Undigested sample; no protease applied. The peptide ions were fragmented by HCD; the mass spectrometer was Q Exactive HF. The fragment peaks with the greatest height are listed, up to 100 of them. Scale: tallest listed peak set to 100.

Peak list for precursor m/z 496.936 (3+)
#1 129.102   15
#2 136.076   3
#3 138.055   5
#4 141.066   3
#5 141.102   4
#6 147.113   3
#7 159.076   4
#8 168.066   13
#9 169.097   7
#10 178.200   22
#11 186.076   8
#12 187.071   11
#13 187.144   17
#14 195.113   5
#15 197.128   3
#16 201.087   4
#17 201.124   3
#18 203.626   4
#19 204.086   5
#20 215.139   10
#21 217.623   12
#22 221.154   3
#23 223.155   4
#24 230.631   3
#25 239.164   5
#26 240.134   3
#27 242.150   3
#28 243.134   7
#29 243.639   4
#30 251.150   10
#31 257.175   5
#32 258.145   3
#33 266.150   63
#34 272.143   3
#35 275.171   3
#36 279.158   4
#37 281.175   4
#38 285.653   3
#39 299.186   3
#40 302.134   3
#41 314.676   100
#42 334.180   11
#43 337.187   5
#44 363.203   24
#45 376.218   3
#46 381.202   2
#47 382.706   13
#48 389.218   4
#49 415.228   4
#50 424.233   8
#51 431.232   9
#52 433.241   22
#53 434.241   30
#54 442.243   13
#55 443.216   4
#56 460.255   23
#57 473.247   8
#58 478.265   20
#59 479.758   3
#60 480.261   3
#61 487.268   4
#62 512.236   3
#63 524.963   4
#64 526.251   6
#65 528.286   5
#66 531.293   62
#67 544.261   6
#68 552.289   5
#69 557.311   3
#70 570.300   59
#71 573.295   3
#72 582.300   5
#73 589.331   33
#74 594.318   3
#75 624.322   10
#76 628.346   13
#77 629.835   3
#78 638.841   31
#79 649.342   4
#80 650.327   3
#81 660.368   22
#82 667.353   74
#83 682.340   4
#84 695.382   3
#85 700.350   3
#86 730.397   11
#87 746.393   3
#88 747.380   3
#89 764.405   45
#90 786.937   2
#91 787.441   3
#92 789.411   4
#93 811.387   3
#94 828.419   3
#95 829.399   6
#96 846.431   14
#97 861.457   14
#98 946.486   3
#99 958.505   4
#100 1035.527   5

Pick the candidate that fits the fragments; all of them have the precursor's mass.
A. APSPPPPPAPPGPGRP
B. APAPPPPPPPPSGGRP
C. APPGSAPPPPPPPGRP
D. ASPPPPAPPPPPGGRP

Result: B, APAPPPPPPPPSGGRP. Ion matches (b and y): 1 for A, 18 for B, 2 for C and 1 for D.

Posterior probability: 95%
Assigned peaks:
141.102 a2
169.097 b2
240.134 b3
266.150 internal PAP
285.653 y6^2
334.180 y7^2
337.187 b4
363.203 internal PAPP
382.706 y8^2
389.218 internal PPPP
431.232 y9^2
434.241 b5
460.255 internal PAPPP
473.247 y5
479.758 y10^2
480.261 y10^2 isotope
528.286 y11^2
531.293 b6
552.289 y6-H2O
557.311 internal PAPPPP
570.300 y6
628.346 b7
649.342 y7-H2O
650.327 y7-NH3
667.353 y7
746.393 y8-H2O
747.380 y8-NH3
764.405 y8
861.457 y9
958.505 y10